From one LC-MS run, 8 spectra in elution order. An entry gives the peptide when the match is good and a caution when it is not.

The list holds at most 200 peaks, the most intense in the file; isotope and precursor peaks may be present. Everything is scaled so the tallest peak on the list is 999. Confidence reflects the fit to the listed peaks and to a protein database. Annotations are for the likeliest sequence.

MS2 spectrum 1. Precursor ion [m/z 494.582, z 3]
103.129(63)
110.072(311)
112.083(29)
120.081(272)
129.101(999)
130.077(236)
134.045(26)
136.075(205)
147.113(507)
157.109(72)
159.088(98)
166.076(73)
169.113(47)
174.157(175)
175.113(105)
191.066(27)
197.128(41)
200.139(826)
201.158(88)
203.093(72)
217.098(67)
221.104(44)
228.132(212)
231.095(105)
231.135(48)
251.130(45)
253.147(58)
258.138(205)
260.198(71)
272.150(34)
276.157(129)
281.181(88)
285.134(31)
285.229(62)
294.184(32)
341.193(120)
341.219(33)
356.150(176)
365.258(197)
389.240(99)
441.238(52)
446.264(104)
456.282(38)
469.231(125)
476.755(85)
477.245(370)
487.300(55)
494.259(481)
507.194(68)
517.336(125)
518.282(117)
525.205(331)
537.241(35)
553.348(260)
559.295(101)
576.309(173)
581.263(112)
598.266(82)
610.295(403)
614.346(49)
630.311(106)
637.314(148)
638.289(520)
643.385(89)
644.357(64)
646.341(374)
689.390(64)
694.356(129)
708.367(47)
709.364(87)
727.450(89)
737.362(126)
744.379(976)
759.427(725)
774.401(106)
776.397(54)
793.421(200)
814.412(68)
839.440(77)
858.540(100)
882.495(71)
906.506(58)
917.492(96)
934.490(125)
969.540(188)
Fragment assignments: y1 +K (147.113) | y2 +E (276.157) | y3 +L (389.240) | y4 +E (518.282) | y6 +PE (744.379) | b5 (525.205) | b6 +I (638.289) | b7 +V (737.362) | y1-H2O (129.101) | y4-NH3++ (251.130) | b5-H2O (507.194) | a6 (610.295) | a7 (709.364) | internal PEEL (469.231) | imm. H (110.072)
Proposed peptides:
1) TDNHGIVPEELEK at M+1 (0.99)
Elemental formula: C63H101N17O24
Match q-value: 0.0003
Precursor neutral mass: 1480.724 Da (M+1 peak)

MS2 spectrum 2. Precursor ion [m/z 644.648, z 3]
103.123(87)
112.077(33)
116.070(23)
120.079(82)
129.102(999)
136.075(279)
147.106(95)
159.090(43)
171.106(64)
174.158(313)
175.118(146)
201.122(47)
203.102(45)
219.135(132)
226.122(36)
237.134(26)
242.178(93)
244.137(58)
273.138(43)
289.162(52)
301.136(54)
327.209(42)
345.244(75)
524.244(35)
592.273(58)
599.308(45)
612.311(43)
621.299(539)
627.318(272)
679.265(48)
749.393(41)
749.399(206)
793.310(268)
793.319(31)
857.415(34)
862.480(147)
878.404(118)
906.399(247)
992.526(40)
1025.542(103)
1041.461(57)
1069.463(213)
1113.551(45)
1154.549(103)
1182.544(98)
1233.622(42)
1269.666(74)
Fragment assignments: y1 +R (175.118) | y4 +SFD (524.244) | y5 +P (621.299) | y6 +K (749.393) | y7 +I (862.480) | y8 +Y (1025.542) | b5 (679.265) | b6 +N (793.310) | b7 +I (906.399) | b8 +Y (1069.463) | b9 +I (1182.544) | a7 (878.404) | a8 (1041.461) | a9 (1154.549) | imm. F (120.079) | imm. Y (136.075)
Proposed peptides:
1) YRDDENIYIKPSFDR at M+1 (0.99)
Elemental formula: C86H127N23O28
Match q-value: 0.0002
Precursor neutral mass: 1930.922 Da (M+1 peak)

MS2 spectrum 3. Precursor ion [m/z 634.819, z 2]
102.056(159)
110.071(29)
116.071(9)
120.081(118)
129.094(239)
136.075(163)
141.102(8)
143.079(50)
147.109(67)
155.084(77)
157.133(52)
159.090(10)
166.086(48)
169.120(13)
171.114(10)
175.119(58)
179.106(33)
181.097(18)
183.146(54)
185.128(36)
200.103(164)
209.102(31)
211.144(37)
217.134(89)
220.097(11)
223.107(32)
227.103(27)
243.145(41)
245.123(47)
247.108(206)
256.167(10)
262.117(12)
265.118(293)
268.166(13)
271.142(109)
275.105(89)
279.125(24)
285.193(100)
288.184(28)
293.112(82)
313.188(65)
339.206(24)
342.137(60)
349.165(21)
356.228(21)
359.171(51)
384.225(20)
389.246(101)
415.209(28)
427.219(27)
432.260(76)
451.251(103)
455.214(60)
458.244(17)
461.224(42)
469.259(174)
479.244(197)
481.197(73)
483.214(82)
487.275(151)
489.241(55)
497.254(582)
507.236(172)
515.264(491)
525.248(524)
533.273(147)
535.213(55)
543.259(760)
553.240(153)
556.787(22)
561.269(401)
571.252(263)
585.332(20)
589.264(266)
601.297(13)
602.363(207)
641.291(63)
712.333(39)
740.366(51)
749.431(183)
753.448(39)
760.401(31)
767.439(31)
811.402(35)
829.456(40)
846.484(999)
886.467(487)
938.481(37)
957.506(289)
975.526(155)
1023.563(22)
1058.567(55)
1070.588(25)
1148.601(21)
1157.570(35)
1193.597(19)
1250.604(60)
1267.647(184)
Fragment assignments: y1 +R (175.119) | y3 +TL (389.246) | y5 +NV (602.363) | y6 +F (749.431) | y7 +P (846.484) | y8 +E (975.526) | b2 +EY (293.112) | y5-NH3 (585.332) | y7-NH3 (829.456) | b2-H2O (275.105) | a1 (102.056) | a2 (265.118) | internal PFN (359.171) | imm. F (120.081) | imm. Y (136.075)
Proposed peptides:
1) EYEPFNVTLR at M+1 (0.99)
Elemental formula: C58H86N14O18
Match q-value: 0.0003
Precursor neutral mass: 1267.623 Da (M+1 peak)

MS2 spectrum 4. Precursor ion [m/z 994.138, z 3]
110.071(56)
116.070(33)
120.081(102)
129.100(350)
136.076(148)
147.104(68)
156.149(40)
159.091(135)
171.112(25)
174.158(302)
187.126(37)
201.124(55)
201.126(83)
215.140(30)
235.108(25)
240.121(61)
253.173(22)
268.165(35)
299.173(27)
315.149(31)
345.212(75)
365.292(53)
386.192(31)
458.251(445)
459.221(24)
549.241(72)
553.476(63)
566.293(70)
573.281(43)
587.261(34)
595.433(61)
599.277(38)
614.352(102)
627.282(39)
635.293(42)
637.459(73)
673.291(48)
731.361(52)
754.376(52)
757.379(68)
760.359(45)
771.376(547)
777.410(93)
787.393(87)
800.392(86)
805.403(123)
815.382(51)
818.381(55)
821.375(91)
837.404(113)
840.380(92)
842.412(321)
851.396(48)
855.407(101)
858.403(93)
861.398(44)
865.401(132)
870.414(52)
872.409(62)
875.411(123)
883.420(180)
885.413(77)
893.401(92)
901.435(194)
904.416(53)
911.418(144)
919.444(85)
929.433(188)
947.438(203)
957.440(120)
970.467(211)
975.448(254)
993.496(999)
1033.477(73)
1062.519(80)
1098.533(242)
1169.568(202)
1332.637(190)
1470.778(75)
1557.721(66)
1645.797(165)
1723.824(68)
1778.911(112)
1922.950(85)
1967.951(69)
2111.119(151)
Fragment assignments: y3 +PWR (458.251) | y4 +D (573.281) | y6 +PT (771.376) | y6++ (386.192) | y7 +A (842.412) | y8 +Q (970.467) | y9 +Q (1098.533) | y10 +A (1169.568) | y11 +Y (1332.637) | b5 (635.293) | b7 +GI (805.403) | b9 +AW (1062.519) | y13-NH3++ (815.382) | y14-NH3++ (872.409) | b7-H2O (787.393) | a7 (777.410) | internal WQYA (549.241) | imm. Y (136.076) | imm. W (159.091)
Proposed peptides:
1) EKDVYGIAWASNWQYAQQAPTDPWR (0.90)
Elemental formula: C137H190N36O40
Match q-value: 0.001
Precursor neutral mass: 2979.392 Da

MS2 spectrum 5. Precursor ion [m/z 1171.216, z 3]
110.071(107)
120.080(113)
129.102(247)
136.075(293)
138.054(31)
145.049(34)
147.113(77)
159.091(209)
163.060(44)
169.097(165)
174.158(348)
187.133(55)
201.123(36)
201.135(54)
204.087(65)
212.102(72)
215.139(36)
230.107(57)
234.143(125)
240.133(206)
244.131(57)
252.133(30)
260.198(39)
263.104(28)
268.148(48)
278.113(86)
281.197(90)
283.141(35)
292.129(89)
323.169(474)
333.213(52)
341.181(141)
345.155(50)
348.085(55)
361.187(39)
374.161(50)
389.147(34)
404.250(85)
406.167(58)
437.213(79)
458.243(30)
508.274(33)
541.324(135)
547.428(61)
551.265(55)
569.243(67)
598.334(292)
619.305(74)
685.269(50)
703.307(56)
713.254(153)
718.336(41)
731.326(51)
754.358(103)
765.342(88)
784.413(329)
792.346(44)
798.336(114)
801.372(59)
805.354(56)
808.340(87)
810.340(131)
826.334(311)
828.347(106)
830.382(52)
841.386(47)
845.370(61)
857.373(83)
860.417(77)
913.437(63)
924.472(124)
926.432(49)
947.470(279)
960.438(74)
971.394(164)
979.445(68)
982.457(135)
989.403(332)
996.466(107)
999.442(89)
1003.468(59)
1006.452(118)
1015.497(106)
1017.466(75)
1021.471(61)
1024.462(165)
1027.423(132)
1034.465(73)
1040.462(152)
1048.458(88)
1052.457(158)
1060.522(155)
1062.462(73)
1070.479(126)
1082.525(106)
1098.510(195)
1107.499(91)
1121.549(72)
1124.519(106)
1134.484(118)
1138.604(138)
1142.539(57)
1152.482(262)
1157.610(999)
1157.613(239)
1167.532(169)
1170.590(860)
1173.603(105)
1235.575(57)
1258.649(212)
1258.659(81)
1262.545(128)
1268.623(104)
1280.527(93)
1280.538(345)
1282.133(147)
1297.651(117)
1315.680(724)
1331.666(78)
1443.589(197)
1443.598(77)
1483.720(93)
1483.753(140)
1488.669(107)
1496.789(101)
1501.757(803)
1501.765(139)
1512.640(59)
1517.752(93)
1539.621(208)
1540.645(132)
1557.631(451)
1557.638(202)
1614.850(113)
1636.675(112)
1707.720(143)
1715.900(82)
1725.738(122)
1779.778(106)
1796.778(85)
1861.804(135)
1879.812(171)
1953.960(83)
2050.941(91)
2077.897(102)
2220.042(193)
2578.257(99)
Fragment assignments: y1 +K (147.113) | y2 +S (234.143) | y3 +V (333.213) | y4 +A (404.250) | y6 +GH (598.334) | y7 +W (784.413) | y8 +Y (947.470) | y10 +PL (1157.610) | y11 +T (1258.659) | y12 +G (1315.680) | y13 +W (1501.757) | y14 +I (1614.850) | y15 +T (1715.900) | b5 (713.254) | b6 +L (826.334) | b7 +Y (989.403) | b8 +Y (1152.482) | b9 +Q (1280.527) | b10 +Y (1443.589) | b11 +N (1557.631) | b13 +PA (1725.738) | b14 +A (1796.778) | y1-H2O (129.102) | y12-H2O (1297.651) | y13-H2O (1483.753) | b6-H2O (808.340) | b7-H2O (971.394) | b11-H2O (1539.621) | b12-H2O (1636.675) | b13-H2O (1707.720) | b15-H2O (1879.812) | internal PA (169.097) | internal NP (212.102) | internal TI (215.139) | internal PAA (240.133) | internal AAT (244.131) | internal YN (278.113) | internal NPA (283.141) | internal YQ (292.129) | internal PAAT (341.181) | internal WGT (345.155) | internal TIWG (458.243) | imm. H (110.071) | imm. Y (136.075) | imm. W (159.091)
Proposed peptides:
1) EEDW(ox)HLYYQYNPAATIWGTPLYWGHAVSK (0.60)
2) EEDWH(ox)LYYQYNPAATIWGTPLYWGHAVSK (0.10)
Precursor neutral mass: 3510.626 Da

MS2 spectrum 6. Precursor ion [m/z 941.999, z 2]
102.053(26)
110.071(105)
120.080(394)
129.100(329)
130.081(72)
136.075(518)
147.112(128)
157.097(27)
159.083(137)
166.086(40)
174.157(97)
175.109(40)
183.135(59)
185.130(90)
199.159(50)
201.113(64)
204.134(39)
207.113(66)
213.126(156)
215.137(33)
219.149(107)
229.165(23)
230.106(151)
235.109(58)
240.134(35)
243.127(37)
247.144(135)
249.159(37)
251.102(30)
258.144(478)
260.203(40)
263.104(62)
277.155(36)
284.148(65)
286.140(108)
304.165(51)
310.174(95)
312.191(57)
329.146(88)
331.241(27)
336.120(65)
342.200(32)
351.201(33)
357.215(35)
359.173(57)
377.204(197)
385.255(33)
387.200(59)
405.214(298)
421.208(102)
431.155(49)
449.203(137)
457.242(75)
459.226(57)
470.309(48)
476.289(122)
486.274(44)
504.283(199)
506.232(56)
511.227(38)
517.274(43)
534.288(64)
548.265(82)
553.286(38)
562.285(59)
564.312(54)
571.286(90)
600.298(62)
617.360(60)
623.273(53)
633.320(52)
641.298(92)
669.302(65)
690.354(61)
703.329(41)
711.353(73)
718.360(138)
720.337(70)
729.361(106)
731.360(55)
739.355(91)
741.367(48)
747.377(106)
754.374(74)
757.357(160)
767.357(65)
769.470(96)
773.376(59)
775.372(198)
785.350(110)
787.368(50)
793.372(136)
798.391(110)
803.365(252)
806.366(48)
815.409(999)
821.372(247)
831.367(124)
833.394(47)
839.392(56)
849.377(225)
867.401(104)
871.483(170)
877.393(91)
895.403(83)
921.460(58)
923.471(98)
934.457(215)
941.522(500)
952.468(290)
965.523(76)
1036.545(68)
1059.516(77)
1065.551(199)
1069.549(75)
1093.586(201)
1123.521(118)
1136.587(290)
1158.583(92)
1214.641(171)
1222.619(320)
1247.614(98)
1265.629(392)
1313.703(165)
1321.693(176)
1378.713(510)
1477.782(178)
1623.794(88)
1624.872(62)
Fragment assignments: y1 +K (147.112) | y2 +Y (310.174) | y3 +F (457.242) | y4 +N (571.286) | y5 +F (718.360) | y6 +P (815.409) | y7 +H (952.468) | y8 +L (1065.551) | y9 +A (1136.587) | y10 +E (1265.629) | y10++ (633.320) | y11 +I (1378.713) | y12 +V (1477.782) | y13 +F (1624.872) | b3 +TGV (258.144) | b4 +F (405.214) | b5 +V (504.283) | b6 +I (617.360) | b10++ (534.288) | y1-H2O (129.100) | y6-NH3 (798.391) | y10-H2O (1247.614) | b3-H2O (240.134) | b4-H2O (387.200) | b5-H2O (486.274) | a5 (476.289) | internal GV (157.097) | internal AL (185.130) | internal VF-CO (219.149) | internal VF (247.144) | internal GVF (304.165) | internal VIE (342.200) | internal PFN (359.173) | internal PFNFY (669.302) | imm. H (110.071) | imm. F (120.080) | imm. Y (136.075)
Proposed peptides:
1) TGVFVIEALHPFNFYK at M+1 (0.99)
Elemental formula: C93H132N20O22
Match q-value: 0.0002
Precursor neutral mass: 1881.983 Da (M+1 peak)

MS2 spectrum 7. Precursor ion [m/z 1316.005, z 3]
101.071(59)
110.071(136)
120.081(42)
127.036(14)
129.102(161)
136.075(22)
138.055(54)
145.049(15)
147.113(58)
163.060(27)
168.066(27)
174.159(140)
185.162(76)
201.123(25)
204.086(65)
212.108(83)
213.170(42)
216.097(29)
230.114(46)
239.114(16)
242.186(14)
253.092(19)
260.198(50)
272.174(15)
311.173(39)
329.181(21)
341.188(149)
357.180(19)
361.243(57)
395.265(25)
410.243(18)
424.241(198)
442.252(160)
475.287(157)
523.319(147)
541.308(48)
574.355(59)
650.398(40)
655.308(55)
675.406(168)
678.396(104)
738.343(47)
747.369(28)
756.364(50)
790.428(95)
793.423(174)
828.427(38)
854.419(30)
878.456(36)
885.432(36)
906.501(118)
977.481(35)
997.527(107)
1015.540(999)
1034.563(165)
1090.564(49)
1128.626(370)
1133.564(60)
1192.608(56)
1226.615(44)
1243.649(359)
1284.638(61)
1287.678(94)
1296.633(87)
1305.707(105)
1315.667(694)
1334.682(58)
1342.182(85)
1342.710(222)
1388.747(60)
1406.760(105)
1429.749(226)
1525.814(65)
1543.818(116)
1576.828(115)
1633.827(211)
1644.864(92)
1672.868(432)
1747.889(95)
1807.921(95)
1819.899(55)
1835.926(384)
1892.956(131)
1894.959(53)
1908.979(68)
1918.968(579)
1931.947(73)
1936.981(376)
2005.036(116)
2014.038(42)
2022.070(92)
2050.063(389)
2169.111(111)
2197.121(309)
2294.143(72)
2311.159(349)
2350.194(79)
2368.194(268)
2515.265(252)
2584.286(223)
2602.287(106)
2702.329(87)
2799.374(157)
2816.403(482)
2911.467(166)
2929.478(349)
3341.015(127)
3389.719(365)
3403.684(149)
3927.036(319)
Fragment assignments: y1 +K (147.113) | y2 +L (260.198) | y3 +T (361.243) | y4 +N (475.287) | y5 +V (574.355) | y6 +T (675.406) | y7 +D (790.428) | y9 +PQ (1015.540) | y10 +L (1128.626) | y11 +D (1243.649) | y12 +V (1342.710) | y13 +S (1429.749) | y14 +F (1576.828) | y15 +G (1633.827) | y16 +N (1747.889) | y17 +F (1894.959) | y30 (3403.684) | b6 (678.396) | b7 +D (793.423) | b8 +L (906.501) | b9 +Q (1034.563) | b12 +GTI (1305.707) | b13 +T (1406.760) | b14 +H (1543.818) | b15 +E (1672.868) | b16 +Y (1835.926) | b17 +T (1936.981) | b18 +L (2050.063) | b19 +F (2197.121) | b20 +N (2311.159) | b21 +G (2368.194) | b22 +F (2515.265) | b23 +S (2602.287) | b25 +VD (2816.403) | b26 +L (2929.478) | y1-H2O (129.102) | y2-H2O (242.186) | y9-H2O (997.527) | y11-NH3 (1226.615) | b5-H2O (523.319) | b13-H2O (1388.747) | b14-H2O (1525.814) | b15-NH3++ (828.427) | b17-H2O (1918.968) | b19-NH3++ (1090.564) | b20-NH3 (2294.143) | b21-H2O (2350.194) | b23-H2O (2584.286) | b24-H2O++ (1342.182) | b25-NH3 (2799.374) | b26-H2O (2911.467) | a2 (185.162) | a6 (650.398) | a15 (1644.864) | a16 (1807.921) | a17 (1908.979) | a18 (2022.070) | internal TV (201.123) | internal NT (216.097) | internal QT (230.114) | internal TH (239.114) | internal HD (253.092) | internal VQT-H2O (311.173) | internal VQT (329.181) | internal PQDTVN (655.308) | imm. Q (101.071) | imm. H (110.071) | imm. F (120.081) | imm. Y (136.075)
Proposed peptides:
1) LVQTVHDLQGTITHEYTLFNGFSVDLPQDTVNTLK at M+2 (0.99)
Elemental formula: C177H275N45O57
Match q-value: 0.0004
Precursor neutral mass: 3944.993 Da (M+2 peak)

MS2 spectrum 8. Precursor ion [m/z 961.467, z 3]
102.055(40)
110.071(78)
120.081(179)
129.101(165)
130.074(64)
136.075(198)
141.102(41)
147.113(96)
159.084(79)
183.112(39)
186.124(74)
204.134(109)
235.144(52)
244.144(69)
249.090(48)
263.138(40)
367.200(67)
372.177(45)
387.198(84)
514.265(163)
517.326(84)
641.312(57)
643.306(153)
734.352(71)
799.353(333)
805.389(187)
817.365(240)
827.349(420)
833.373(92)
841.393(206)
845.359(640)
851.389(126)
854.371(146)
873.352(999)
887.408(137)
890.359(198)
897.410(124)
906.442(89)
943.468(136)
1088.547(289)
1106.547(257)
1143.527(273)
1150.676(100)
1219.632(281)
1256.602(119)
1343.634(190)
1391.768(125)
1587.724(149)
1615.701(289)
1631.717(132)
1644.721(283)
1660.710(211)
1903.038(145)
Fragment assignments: y1 +K (147.113) | y2 +G (204.134) | y3 +Y (367.200) | y4 +F (514.265) | y5 +E (643.306) | y9 (1143.527) | y10 +L (1256.602) | y11 +S (1343.634) | b2 +VY (263.138) | b6 (805.389) | b9 +TSI (1106.547) | b10 +L (1219.632) | y1-H2O (129.101) | y2-H2O (186.124) | b9-H2O (1088.547) | a2 (235.144) | internal LEE (372.177) | imm. E (102.055) | imm. H (110.071) | imm. F (120.081) | imm. Y (136.075)
Proposed peptides:
1) VYLEHYTSILM(ox)TASLEELEEFYGK at M+1 (0.99)
Elemental formula: C132H197N27O43S
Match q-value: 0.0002
Precursor neutral mass: 2881.379 Da (M+1 peak)

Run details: Enzyme used for proteolysis: trypsin.